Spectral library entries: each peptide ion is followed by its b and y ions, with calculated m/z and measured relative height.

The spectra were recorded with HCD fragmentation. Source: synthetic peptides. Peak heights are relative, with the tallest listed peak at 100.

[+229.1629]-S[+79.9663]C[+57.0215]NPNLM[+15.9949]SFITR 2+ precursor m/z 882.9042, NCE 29
175.119 70 y1
276.167 28 y2
389.251 18 y3
397.169 70 b1
536.319 26 y4
623.351 41 y5
671.242 100 b3
768.295 8 b4
770.387 18 y6
995.422 23 b6
1094.566 59 y9
1208.609 16 y10
1368.640 25 y11

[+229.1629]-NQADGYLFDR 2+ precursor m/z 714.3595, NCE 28
175.119 83 y1
290.146 3 y2
344.213 15 b1
437.214 2 y3
472.272 15 b2
543.309 8 b3
550.298 2 y4
658.336 99 b4
715.357 35 b5
770.383 100 y6
878.421 23 b6
885.410 7 y7
956.447 8 y8
991.505 21 b7
1084.506 6 y9
1138.573 5 b8
1253.600 33 b9

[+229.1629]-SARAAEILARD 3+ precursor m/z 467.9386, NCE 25
134.045 26 y1
237.637 10 y4^2
272.674 90 b3^2
290.146 13 y2
308.192 10 b4^2
343.711 19 b5^2
361.183 42 y3
408.232 97 b6^2
464.774 84 b7^2
474.267 100 y4
521.316 97 b8^2
556.835 74 b9^2
587.351 100 y5
716.394 39 y6
787.431 16 y7
858.468 23 y8

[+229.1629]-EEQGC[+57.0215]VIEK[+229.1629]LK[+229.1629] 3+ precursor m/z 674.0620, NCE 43
359.213 82 b1
376.276 100 y1
423.812 28 y3^2
488.255 71 b2
488.334 15 y4^2
489.360 59 y2
544.876 17 y5^2
594.410 7 y6^2
616.314 39 b3
673.335 31 b4
702.936 10 y8^2
766.413 12 b9^2
822.955 5 b10^2
831.487 10 y10^2
833.366 67 b5
846.618 16 y3
975.660 22 y4
1045.519 20 b7
1088.744 12 y5
1174.561 21 b8
1187.813 3 y6